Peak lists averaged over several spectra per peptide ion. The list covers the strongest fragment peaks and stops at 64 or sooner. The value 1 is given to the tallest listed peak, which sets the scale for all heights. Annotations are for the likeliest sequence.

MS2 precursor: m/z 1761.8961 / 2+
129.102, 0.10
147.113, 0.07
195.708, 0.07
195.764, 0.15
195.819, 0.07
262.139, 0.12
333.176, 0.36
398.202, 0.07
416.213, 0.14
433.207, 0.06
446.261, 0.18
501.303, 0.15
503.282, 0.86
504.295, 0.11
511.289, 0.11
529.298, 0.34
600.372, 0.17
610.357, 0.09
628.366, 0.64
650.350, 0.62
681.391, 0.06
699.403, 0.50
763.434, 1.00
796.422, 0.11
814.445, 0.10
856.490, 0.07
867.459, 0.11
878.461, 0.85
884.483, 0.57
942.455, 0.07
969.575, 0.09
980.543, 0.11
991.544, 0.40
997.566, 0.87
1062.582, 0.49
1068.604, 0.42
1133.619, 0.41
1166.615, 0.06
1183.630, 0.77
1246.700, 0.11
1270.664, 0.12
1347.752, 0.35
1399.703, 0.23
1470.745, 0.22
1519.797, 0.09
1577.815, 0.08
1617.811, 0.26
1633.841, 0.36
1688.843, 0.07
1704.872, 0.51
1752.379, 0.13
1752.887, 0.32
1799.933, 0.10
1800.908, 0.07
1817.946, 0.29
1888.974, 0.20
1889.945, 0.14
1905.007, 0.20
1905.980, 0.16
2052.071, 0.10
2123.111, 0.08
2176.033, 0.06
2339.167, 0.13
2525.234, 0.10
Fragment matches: y1-H2O = 129.102, y1 = 147.113, y2 = 262.139, y3 = 333.176, b4-H2O = 398.202, b4 = 416.213, internal DLFG = 433.207, y4 = 446.261, a5 = 501.303, y5 = 503.282, b5-H2O = 511.289, b5 = 529.298, a6 = 600.372, b6-H2O = 610.357, b6 = 628.366, y6 = 650.350, b7-H2O = 681.391, b7 = 699.403, y7 = 763.434, b8-H2O = 796.422, b9-H2O = 867.459, y8 = 878.461, b10-H2O = 980.543, y9 = 991.544, y10 = 1062.582, y11 = 1133.619, y12 = 1246.700, y13 = 1347.752, y15 = 1519.797, y17 = 1633.841, b35 2+ = 1688.843, y18 = 1704.872, precursor-H2O 2+ = 1752.887, b18-H2O = 1800.908, b19 = 1889.945, y20 = 1905.007, y20 iso1 = 1905.980, y21 = 2052.071, y22 = 2123.111, b23 = 2176.033, y24 = 2339.167, y26 = 2525.234
Call: KGTEIVAN[+0.9840]AIADSEAFSIAGGGDTLAAIDLFGIADK - 99%
Elemental formula: C155H248N38O55
Calculated mass: 3521.7777 Da
Bond coverage: 25 of 35
Source protein: Phosphoglycerate kinase (pgk, P0A799)
Species: Escherichia coli
Residues whose order the peaks leave open: K1-E4, N8-I10, A11-D12, S13-E14, S17-I18, G22-D23

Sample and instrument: The sample was sourced from Escherichia coli. Acquired with HCD fragmentation.